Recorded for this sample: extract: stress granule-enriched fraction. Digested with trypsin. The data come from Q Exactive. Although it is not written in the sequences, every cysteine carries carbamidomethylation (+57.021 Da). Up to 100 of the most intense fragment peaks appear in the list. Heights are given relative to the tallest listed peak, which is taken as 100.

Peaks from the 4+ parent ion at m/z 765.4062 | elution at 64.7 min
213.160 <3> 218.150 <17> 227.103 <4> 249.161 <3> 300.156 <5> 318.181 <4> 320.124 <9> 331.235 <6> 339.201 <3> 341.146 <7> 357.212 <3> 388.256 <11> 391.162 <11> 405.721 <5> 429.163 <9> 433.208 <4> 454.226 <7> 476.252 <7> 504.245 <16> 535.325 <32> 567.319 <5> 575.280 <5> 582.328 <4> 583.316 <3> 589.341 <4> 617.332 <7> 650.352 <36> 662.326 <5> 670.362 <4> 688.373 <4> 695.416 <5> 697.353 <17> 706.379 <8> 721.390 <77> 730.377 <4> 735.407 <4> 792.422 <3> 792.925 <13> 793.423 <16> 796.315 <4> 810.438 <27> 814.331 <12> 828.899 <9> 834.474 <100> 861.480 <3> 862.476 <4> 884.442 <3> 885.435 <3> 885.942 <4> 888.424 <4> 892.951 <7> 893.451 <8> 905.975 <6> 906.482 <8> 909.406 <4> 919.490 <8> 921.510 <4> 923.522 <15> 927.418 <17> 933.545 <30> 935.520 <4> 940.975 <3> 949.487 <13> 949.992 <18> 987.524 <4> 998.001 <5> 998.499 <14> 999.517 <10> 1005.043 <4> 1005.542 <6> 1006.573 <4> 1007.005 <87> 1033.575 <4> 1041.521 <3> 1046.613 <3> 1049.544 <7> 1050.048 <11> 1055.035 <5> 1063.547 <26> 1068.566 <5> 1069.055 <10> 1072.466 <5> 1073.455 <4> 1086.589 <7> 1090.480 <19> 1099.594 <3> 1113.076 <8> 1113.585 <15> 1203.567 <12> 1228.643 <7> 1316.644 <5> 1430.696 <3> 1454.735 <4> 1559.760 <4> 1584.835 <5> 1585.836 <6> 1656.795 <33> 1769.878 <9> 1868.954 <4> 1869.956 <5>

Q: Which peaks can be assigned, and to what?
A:
218.150: y2 +AK
331.235: y3 +I
388.256: y4 +G
535.325: y5 +F
650.352: y6 +D
721.390: y7 +A
834.474: y8 +L
933.545: y9 +V
1046.613: y10 +L
1068.566: y19++
357.212: b3 +DLK
583.316: b5 +PE
697.353: b6 +N
810.438: b7 +L
405.721: b7++
923.522: b8 +L
1086.589: b9 +Y
735.407: b12++ +LNR
1584.835: b13 +D
792.925: b13++
905.975: b15++ +PE
949.487: b16++ +S
1007.005: b17++ +D
1063.547: b18++ +L
1113.076: b19++ +V
339.201: b3-H2O
792.422: b7-H2O
940.975: b16-NH3++
998.001: b17-H2O++
998.499: b17-NH3++
1055.035: b18-NH3++
213.160: internal LV
227.103: internal PE
300.156: internal LAD
318.181: internal FGI
320.124: internal DFG
341.146: internal PEN
391.162: internal ADFG
429.163: internal DPES
433.208: internal DFGI
567.319: internal PENLL
730.377: internal PENLLY
793.423: b13++ iso1
906.482: b15++ iso1
949.992: b16++ iso1
1113.585: b19++ iso1
1585.836: b13 iso1

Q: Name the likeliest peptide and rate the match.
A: {"DLKPENLLYLNRDPESDLVLADFGIAK": "very strong"}

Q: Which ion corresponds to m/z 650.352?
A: m/z 650.352 is identified as y6, representing the last 6 residues (DFGIAK), charge 1+.

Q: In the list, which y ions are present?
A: y2, y3, y4, y5, y6, y7, y8, y9, y10 and y19.

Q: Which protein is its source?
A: calcium/calmodulin-dependent protein kinase (FUG_LOCUS477335, A0A4E9EI19, Gibberella zeae), residues 142 to 168.